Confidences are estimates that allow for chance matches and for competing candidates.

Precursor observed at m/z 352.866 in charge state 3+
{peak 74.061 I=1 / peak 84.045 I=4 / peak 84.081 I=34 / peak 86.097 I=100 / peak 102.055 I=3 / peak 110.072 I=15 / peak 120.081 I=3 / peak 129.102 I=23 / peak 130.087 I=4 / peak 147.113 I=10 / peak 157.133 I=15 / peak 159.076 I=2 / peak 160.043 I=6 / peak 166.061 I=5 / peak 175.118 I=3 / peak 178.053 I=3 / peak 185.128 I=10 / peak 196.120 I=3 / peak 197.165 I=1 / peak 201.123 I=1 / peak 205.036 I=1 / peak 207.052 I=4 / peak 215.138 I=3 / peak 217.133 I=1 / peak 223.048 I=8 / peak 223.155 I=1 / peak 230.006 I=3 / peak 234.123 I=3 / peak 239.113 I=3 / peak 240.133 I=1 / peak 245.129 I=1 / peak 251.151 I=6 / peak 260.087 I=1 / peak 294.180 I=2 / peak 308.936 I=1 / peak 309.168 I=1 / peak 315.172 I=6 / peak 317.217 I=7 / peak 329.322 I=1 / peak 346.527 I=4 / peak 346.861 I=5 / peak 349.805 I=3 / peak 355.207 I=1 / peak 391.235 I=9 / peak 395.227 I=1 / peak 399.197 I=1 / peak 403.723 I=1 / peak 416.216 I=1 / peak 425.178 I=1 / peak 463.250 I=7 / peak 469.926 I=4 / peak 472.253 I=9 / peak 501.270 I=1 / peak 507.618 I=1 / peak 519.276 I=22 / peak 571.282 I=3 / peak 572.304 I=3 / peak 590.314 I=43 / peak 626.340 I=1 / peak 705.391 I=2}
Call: IHTGEKPFK
Assignment confidence: 0.50
Also possible: LHTGEKPFK (0.50)
Neutral mass: 1055.576 Da
Ion assignments, assuming the first:
m/z 74.061: y1^2
m/z 84.045: imm. E-18
m/z 84.081: imm. K-17
m/z 86.097: imm. L/I
m/z 102.055: imm. E
m/z 110.072: imm. H
m/z 120.081: imm. F
m/z 129.102: y1-18
m/z 130.087: y1-17
m/z 147.113: y1
m/z 159.076: internal TG
m/z 196.120: y3^2
m/z 217.133: internal PF-28
m/z 223.155: a2
m/z 239.113: internal HT
m/z 245.129: internal PF
m/z 251.151: b2
m/z 294.180: y2
m/z 315.172: y8^3
m/z 346.861: precursor-18^3
m/z 391.235: y3
m/z 403.723: y7^2
m/z 416.216: internal TGEK
m/z 425.178: internal HTGE
m/z 463.250: y8-18^2
m/z 472.253: y8^2
m/z 705.391: y6

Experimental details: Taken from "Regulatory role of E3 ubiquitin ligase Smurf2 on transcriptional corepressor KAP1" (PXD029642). Taxonomy: Homo sapiens. The study asks how the E3 ubiquitin ligase SMURF2 binds, ubiquitinates and regulates the transcriptional corepressor KAP1. FLAG-KAP1 was co-expressed in HEK293T cells with wild-type SMURF2, catalytically inactive SMURF2 (CG) or an empty MYC vector. FLAG-KAP1 complexes were immunoprecipitated and analysed by mass spectrometry to define the KAP1 interactome and its ubiquitination. The sample: strain: HEK293T; material: cells; genotype: FLAG-KAP1 overexpression. The protease here was trypsin. Mass spectrometer Q Exactive, fragmentation HCD.